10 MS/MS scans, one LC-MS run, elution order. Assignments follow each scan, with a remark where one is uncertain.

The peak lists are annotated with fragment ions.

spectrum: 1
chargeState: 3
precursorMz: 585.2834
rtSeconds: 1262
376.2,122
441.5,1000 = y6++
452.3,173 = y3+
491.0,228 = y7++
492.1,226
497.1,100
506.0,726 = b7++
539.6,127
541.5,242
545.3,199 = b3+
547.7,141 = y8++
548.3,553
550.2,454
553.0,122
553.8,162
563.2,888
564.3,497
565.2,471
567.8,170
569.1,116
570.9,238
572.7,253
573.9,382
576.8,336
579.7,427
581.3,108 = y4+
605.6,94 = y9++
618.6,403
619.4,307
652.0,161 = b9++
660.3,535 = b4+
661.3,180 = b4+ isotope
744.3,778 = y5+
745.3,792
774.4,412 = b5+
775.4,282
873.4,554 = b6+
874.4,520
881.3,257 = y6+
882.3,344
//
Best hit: [TMT6plex]-DVTN[Deamidated]NVHYENYR
Certainty: 85%
Competing matches: [TMT6plex]-DVTNN[Deamidated]VHYENYR - 10%
The fragments leave the site open.

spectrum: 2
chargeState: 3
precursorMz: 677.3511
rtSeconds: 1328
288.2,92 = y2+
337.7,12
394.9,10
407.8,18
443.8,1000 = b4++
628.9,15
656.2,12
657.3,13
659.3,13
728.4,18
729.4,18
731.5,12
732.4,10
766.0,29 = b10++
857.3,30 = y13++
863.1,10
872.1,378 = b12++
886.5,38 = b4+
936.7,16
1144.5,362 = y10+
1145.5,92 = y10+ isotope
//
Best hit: [TMT6plex]-SK[TMT6plex]PDPSGEC[Carbamidomethyl]NPDLR
Certainty: 90%
Competing matches: none

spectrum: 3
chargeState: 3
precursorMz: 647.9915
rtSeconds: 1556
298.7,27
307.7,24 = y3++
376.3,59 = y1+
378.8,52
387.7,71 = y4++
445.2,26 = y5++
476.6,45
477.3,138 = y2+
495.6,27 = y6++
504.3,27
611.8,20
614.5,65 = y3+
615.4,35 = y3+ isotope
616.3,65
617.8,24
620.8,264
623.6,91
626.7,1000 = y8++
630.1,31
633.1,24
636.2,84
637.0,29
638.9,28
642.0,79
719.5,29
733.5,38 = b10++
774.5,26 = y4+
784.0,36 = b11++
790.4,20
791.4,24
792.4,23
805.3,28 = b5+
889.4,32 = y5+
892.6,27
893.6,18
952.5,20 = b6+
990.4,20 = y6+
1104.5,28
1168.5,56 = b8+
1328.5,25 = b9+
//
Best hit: [TMT6plex]-VM[Oxidation]SQNFTN[Deamidated]C[Carbamidomethyl]HTK[TMT6plex]
Certainty: 99%
Competing matches: none

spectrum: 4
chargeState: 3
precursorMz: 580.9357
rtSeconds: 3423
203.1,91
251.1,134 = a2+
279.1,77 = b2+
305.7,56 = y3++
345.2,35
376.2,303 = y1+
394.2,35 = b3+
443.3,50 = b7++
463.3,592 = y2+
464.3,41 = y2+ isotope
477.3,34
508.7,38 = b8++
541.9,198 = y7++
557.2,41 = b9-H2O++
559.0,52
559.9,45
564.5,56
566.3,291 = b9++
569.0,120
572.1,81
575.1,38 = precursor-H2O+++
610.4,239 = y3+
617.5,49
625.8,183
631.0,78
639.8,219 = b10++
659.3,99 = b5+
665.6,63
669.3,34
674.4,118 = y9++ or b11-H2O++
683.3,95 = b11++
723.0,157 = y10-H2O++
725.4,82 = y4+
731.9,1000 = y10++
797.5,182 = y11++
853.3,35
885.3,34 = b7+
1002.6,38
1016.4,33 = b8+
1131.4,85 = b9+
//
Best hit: FMDQHPEMDFSK[TMT6plex]
Certainty: 99%
Competing matches: none

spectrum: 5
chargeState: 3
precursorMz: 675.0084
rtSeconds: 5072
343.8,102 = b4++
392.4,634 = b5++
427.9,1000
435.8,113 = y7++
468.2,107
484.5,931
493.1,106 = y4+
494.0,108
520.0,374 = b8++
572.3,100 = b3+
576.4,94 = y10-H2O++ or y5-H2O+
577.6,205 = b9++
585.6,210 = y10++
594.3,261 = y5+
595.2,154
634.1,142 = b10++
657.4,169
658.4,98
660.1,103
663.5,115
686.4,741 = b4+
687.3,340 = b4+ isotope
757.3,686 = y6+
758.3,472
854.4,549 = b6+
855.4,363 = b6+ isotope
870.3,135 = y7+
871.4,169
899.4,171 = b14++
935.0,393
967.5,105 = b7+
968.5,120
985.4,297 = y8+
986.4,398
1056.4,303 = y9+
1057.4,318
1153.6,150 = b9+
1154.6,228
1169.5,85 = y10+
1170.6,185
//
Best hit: [TMT6plex]-NIDNPALADIYTEHAH
Certainty: 99%
Competing matches: none

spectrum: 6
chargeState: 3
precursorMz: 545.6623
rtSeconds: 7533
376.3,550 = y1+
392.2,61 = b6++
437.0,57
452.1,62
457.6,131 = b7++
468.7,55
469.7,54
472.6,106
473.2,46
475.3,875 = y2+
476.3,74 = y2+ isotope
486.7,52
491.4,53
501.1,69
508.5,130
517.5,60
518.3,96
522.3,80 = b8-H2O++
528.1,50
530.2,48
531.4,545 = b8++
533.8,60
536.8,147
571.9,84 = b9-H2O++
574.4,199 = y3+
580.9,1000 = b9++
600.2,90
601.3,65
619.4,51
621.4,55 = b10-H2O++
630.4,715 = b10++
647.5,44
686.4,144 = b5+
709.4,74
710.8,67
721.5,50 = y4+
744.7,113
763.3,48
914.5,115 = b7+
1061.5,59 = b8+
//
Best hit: [TMT6plex]-QVAGTPMFVVK[TMT6plex]
Certainty: 99%
Competing matches: none

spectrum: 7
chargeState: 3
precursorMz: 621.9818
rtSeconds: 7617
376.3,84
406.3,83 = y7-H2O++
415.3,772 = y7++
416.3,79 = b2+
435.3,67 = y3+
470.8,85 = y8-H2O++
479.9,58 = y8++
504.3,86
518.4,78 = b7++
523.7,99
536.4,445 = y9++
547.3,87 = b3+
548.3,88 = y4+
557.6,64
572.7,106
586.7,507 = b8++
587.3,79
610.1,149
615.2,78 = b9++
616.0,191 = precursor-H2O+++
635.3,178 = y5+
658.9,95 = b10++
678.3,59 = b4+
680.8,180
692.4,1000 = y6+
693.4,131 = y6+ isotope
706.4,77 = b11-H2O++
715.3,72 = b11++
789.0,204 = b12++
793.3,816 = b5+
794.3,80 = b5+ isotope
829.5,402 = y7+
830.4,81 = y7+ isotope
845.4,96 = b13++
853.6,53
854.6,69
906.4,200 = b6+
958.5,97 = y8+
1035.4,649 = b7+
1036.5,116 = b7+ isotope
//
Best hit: [TMT6plex]-GEMMDLQ[Deamidated]HGSLFLR
Certainty: 99%
Competing matches: none

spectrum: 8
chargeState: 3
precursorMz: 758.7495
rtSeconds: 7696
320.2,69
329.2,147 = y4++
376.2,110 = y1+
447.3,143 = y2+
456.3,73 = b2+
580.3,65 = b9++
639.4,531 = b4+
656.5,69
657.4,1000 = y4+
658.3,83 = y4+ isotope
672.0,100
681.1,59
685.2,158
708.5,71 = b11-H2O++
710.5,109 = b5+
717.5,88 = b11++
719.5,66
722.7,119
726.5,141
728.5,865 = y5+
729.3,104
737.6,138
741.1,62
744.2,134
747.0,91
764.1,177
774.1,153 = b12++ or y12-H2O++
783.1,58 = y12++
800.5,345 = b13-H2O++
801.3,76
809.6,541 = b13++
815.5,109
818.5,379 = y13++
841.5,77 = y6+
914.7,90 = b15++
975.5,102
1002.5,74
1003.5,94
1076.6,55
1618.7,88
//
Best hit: [TMT6plex]-IIS[Dehydrated]NASC[Carbamidomethyl]TTNC[Carbamidomethyl]LAPLAK[TMT6plex]
Certainty: 70%
Competing matches: [TMT6plex]-IISNASC[Carbamidomethyl]TT[Dehydrated]NC[Carbamidomethyl]LAPLAK[TMT6plex] - 5%; none of these - 25%
The fragments leave the site open.

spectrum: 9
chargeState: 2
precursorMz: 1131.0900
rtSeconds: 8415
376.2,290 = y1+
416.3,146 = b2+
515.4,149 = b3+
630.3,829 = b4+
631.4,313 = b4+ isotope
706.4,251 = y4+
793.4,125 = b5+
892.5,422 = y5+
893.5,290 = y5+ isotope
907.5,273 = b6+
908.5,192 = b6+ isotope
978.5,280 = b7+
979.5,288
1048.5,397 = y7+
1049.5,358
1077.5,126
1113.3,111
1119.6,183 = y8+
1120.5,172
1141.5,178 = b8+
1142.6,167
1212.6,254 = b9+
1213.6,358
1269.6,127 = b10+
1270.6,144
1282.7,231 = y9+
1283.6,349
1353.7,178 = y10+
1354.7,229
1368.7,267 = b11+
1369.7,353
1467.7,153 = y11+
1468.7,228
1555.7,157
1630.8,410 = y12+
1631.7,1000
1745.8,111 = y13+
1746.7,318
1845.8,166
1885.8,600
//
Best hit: [TMT6plex]-SVVDYNAYAGVWSQDK[TMT6plex] at M+1
Certainty: 90%
Competing matches: [TMT6plex]-SVVDYN[Deamidated]AYAGVWSQDK[TMT6plex] - 10%
The 1 Da shift has two readings: isotope or deamidation.

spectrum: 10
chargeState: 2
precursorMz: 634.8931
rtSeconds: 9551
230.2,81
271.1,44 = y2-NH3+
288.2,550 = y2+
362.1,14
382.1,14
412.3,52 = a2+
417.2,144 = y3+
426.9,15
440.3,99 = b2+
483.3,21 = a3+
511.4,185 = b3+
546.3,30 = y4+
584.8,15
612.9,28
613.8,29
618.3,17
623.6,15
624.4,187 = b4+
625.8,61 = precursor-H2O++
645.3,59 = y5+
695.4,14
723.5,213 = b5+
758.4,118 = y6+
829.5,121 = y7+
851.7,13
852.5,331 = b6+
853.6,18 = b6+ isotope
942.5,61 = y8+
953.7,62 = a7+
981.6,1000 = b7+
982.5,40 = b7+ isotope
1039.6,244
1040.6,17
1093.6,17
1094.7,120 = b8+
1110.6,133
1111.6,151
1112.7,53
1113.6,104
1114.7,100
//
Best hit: [TMT6plex]-PLALVEEIR
Certainty: 99%
Competing matches: none

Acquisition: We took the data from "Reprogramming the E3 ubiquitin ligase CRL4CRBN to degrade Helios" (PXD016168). The sample analysed here came from Homo sapiens. Sample details: run type: fraction series; strain: Jurkat; material: cells; health: T-cell acute lymphoblastic leukemia cell line; time: 4 hours; tmt channels: vehicle (DMSO) x3, ALV1 1 µM, ALV2 1 µM; fraction: 5. Cleaved with trypsin. Instrument = Orbitrap Fusion Lumos; fragmentation = CID. Expect fragment mass errors of up to 0.5 m/z.